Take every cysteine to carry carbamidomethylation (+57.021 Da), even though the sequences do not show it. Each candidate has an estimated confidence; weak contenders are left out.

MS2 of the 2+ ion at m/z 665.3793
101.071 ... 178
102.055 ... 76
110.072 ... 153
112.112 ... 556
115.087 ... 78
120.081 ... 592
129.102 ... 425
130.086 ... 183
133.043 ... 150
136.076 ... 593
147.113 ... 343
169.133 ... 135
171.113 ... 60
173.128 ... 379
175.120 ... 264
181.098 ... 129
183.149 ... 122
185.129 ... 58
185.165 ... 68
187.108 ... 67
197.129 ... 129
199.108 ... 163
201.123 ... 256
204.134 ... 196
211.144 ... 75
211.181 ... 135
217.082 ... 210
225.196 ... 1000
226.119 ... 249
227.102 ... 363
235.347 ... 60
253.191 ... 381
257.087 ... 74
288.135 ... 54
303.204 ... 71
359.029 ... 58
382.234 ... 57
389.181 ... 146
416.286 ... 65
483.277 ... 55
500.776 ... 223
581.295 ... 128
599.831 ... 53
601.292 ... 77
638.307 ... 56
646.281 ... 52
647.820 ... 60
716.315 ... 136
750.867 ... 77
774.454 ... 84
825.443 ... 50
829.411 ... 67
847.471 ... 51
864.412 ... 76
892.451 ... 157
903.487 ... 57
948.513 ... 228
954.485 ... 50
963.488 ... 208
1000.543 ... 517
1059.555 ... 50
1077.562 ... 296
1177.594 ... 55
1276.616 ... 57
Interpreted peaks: 147.11: y1 +K, 204.13: y2 +G, 303.20: y3 +V, 416.29: y4 +L, 847.47: y8, 948.51: y9 +T, 1077.56: y10 +E, 253.19: b2 +(+26.02)-LL, 382.23: b3 +E, 483.28: b4 +T, 129.10: y1-H2O, 130.09: y1-NH3, 187.11: y2-NH3, 1059.56: y10-H2O, 112.11: a1, 225.20: a2, 102.06: Imm-E, 133.04: Imm-C(cam)
Shortlist:
1. (+26.02)-LLETCSIALVGK (0.85)
PTMs: an acetaldehyde adduct on the N-terminus | Theoretical neutral mass: 1328.7374 Da | Cleavages seen: 7 of 11 | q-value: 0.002 | Residues whose order the peaks leave open: L1-L2, C5-A8

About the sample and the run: The study's record names Homo sapiens and Mus musculus. Experimental condition: strain: hiPSC-derived induced neurons; material: induced neurons; time: 3 weeks; extract: postsynaptic density fraction. Proteins were subjected to digestion with trypsin. Data were collected with HCD fragmentation on Q Exactive.